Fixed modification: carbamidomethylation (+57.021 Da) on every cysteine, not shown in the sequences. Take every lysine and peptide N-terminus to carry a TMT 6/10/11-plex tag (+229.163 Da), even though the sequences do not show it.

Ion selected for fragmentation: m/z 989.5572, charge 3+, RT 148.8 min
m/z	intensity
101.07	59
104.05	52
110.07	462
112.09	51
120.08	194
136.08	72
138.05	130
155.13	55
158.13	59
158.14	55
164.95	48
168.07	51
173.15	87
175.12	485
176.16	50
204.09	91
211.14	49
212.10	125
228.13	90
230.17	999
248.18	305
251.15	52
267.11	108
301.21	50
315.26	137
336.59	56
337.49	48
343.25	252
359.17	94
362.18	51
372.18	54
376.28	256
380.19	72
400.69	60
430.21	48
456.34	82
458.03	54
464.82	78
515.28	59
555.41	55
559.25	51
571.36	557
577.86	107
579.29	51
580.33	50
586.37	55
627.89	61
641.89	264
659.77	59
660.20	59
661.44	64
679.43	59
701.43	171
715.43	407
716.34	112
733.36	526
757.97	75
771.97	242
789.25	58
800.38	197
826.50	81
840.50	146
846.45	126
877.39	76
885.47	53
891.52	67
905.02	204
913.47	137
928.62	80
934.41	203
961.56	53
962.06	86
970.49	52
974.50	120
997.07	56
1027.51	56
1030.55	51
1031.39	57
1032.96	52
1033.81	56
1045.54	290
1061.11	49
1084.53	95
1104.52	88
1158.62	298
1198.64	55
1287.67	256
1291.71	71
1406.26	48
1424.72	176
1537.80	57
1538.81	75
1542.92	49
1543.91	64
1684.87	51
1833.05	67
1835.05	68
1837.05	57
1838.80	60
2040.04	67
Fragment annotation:
Imm-Q	101.07
Imm-H	110.07
Imm-R-NH3	112.09
Imm-F	120.08
y1	175.12
int IP	211.14
int PN	212.10
intact tag	230.17
int LH	251.15
int HE	267.11
a1	315.26
b1	343.25
int PNF	359.17
int LHE-H2O	362.18
int LHE	380.19
int PNFA	430.21
b2	456.34
b4^2	464.82
int PNFAE	559.25
b3	571.36
b6^2	577.86
int LDK	586.37
b7^2	641.89
b8^2	715.43
y6-NH3	716.34
y6	733.36
b9^2	771.97
b10^2	840.50
y7	846.45
b11^2	905.02
b4	928.62
b12^2	961.56
b12^2 iso1	962.06
y8	974.50
b13^2	997.07
y9	1045.54
b14^2	1061.11
y10	1158.62
y18^2	1198.64
y11	1287.67
y12	1424.72
y13	1537.80
y13 iso1	1538.81
b9	1542.92
b9 iso1	1543.91
y14	1684.87
Potential peptides:
1) LLDKPEQFLHELAQIPNFAER - near certain
PTMs: only the fixed ones | Formula: C131[13C]8H218N32[15N]2O37 | Monoisotopic mass: 2965.6431 Da | Precursor mass error: +2.2 ppm | Bond coverage: 15 of 20 | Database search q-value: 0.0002 | Source protein: Formin-1 (Fmn1, Q05860) | Measured neutral mass: 2965.650 Da | Residues the ladder does not order: P5-E6, P16-E20

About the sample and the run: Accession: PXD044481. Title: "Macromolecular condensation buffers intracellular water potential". The sample material stems from Mus musculus. Recorded for this sample: material: primary lung fibroblasts; tmt channels: control, hypoosmotic, hyperosmotic, low temperature, high temperature (duplicates) mixed in one run. The digestion used trypsin. Data were collected with HCD fragmentation on Q Exactive.